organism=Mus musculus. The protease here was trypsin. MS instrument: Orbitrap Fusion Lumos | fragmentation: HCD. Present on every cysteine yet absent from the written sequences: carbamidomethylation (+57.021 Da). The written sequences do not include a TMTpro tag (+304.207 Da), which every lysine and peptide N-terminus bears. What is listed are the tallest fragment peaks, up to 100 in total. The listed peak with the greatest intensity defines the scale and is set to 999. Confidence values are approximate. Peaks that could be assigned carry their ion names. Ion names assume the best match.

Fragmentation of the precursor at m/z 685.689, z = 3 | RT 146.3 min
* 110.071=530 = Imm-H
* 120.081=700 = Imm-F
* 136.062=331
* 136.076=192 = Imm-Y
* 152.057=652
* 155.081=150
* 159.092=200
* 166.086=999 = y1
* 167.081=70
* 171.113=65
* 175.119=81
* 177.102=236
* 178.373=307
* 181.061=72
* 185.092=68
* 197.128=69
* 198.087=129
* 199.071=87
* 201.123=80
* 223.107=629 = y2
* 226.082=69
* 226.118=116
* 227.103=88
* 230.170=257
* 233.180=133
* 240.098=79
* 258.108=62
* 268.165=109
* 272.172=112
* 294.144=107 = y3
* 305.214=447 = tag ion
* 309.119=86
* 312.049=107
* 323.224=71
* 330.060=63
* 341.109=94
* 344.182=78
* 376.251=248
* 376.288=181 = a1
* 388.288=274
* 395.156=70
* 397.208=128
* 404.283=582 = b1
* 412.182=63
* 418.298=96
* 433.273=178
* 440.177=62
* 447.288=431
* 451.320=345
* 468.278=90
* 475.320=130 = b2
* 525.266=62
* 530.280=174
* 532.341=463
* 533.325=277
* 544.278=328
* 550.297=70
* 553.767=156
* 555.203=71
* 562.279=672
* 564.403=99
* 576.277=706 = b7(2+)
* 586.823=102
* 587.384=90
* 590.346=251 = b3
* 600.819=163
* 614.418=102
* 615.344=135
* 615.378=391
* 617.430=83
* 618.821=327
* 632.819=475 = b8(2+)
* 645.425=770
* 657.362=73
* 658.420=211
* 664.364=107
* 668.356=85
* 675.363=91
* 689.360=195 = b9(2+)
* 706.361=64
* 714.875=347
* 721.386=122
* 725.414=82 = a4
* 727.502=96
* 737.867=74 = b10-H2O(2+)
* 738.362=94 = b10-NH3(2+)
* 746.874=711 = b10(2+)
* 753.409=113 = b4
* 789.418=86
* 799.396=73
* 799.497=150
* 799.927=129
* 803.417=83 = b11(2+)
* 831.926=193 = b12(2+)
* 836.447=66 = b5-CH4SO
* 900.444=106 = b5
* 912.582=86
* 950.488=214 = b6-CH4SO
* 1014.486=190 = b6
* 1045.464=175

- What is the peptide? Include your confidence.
  VADYM[Oxidation]NHLIDIGVAGF
Probability: 0.99